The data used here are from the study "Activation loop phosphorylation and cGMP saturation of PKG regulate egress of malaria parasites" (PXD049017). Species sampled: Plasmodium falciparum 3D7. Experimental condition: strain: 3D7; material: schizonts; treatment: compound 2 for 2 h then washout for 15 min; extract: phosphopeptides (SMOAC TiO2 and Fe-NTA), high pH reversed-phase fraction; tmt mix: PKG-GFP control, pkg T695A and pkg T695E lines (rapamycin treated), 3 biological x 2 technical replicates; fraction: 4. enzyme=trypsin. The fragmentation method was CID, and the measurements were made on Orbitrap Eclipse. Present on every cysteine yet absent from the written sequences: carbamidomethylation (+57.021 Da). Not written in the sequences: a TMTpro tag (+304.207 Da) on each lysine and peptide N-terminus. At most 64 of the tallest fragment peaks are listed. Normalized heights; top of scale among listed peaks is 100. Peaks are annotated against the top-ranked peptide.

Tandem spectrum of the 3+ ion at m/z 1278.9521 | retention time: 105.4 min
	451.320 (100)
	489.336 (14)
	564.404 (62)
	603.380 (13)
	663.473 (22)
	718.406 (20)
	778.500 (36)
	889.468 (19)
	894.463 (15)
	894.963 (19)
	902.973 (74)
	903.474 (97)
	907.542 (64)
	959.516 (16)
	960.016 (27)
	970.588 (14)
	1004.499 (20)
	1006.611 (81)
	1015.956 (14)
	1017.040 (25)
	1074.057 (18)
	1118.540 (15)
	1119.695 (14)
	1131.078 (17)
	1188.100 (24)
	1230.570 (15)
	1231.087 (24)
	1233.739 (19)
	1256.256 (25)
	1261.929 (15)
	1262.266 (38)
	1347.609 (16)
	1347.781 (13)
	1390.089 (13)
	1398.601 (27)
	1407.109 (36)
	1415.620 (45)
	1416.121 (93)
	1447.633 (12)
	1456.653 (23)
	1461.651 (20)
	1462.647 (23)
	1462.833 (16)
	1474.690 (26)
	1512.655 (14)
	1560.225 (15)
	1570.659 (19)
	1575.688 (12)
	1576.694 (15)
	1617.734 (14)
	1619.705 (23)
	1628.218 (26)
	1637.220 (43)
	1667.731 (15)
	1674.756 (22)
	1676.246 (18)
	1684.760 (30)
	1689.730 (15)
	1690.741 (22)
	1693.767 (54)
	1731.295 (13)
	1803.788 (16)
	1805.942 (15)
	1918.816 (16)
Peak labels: y1 = 451.320; y13^2 isotope = 903.474; y6 = 1006.611; y13^2 = 902.973; y5 = 907.542; y2 = 564.404; y4 = 778.500; y14^2 isotope = 960.016; b11 isotope = 1462.647; b13 isotope = 1690.741; y3 = 663.473; b7 = 1004.499; b11 = 1461.651; b4 = 718.406; b6 = 889.468; y8 = 1233.739; y13-17^2 isotope = 894.963; b14 = 1803.788; y14^2 = 959.516; b10 = 1347.609; b12 isotope = 1576.694; b8 = 1118.540; b13 = 1689.730; y13-17^2 = 894.463; y7 = 1119.695; b2 = 489.336; b3 = 603.380; y9 = 1347.781; b12 = 1575.688
Putative peptide: AINDGNDNDNNNNNNINN[+0.9840]NNNNIVEDVLK
Probability correct: 20%
Alternative assignments: AINDGNDNDNNNNNNIN[+0.9840]NNNNNIVEDVLK - 15%; AINDGNDNDNNNNNNINNNNNNIVEDVLK as its M+1 isotope - 15%; AINDGNDNDNNNNNNINNNN[+0.9840]NNIVEDVLK - 15%; something unlisted - 35%
Precursor neutral mass: 3833.834 Da